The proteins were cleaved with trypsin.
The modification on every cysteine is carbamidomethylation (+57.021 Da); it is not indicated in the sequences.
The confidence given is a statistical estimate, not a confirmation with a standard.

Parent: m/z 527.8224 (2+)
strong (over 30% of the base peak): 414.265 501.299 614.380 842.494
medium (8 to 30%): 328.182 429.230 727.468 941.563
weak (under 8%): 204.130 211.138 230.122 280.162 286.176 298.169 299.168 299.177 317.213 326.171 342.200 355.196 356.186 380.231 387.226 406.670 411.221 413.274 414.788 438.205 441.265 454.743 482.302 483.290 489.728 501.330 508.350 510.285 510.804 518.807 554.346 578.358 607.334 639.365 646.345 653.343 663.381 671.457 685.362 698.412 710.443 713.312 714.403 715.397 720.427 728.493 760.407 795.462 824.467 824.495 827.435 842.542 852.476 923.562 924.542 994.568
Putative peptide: IVDLISPIGK
Posterior probability: 99%
Error: -12.5 ppm | Cleavages seen: 8 of 9
Fragment annotation:
- y2+, 204.13
- y6-NH3++, 299.18
- y3+, 317.21
- b3+, 328.18
- int. DLI, 342.20
- int. SPIG, 355.20
- a4+, 413.27
- y4+, 414.27
- int. DLIS, 429.23
- b4+, 441.27
- y5-H2O+, 483.29
- y5+, 501.30
- b5+, 554.35
- y6+, 614.38
- y7-NH3+, 710.44
- b7-H2O+, 720.43
- y7+, 727.47
- y8-H2O+, 824.50
- y8+, 842.49
- y9-H2O+, 923.56
- y9-NH3+, 924.54
- y9+, 941.56